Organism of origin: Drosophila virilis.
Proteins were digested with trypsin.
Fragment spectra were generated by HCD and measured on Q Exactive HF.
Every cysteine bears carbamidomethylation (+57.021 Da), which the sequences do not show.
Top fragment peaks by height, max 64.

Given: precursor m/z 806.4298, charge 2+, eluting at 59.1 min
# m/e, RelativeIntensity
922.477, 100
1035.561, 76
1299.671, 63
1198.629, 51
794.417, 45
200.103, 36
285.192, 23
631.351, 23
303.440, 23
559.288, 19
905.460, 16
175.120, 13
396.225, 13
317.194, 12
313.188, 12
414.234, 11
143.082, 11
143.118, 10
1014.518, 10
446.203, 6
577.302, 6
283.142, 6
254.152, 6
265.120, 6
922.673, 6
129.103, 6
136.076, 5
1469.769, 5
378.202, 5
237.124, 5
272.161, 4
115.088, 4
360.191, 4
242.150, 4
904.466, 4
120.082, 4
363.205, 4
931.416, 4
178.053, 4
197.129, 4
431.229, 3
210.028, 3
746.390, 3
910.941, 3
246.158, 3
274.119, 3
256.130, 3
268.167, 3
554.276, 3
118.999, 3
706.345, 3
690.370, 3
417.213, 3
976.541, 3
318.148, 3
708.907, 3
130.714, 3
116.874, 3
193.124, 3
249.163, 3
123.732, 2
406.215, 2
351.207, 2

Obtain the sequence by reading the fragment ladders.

Neutral precursor mass: 1610.845 Da, from m/z 806.4298 at charge 2+.

The y-ion series, read from the C-terminus, with a start of 19.018 (water plus a proton):
y1 175.120: +156.102 = R
y2 246.158: +71.038 = A
y3 317.194: +71.036 = A
y 631.351: +314.157 = a gap that may be K + W, or Q + W (this step gives no order)
y 794.417: +163.066 = Y
y 922.477: +128.060 = Q
y 1035.561: +113.084 = L/I
y 1198.629: +163.068 = Y
y 1299.671: +101.042 = T
y 1469.769: +170.098 = a gap that may be A + V, or G + L/I (this step gives no order)
MH+ minus the last y ion: 142.08 = a mass that would fit A + A

b ions: N-terminus first, starting mass one proton (1.007):
b2 143.082: +142.075 = a mass that would fit A + A
b3 200.103: +57.021 = G
b4 313.188: +113.085 = L/I
b5 414.234: +101.046 = T
b6 577.302: +163.068 = Y
b7 690.370: +113.068 = L/I

So far the sequence reads [gap 142.075]GLTYLQY[gap 314.157]AAR, with masses in place of the unread parts. L = Leu or Ile.

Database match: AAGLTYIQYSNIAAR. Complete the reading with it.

142.075 Da is AA, whose residues add up to 142.074.
314.157 Da is SNI, whose residues add up to 314.159.
Total: 1610.842 Da calculated, 1610.845 Da from the precursor.

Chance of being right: 99%
Fragment ions: {"115.088": "a2", "136.076": "immonium Y", "143.082": "b2", "175.120": "y1", "200.103": "b3", "237.124": "int TY-CO", "242.150": "int IQ", "246.158": "y2", "254.152": "int GLT-H2O", "265.120": "int TY", "272.161": "int GLT", "285.192": "a4", "313.188": "b4", "317.194": "y3", "360.191": "int LTY-H2O", "378.202": "int LTY", "396.225": "b5-H2O", "414.234": "b5", "559.288": "b6-H2O", "577.302": "b6", "631.351": "y6", "690.370": "b7", "794.417": "y7", "904.466": "y8-H2O", "905.460": "y8-NH3", "922.477": "y8", "1035.561": "y9", "1198.629": "y10", "1299.671": "y11", "1469.769": "y13"}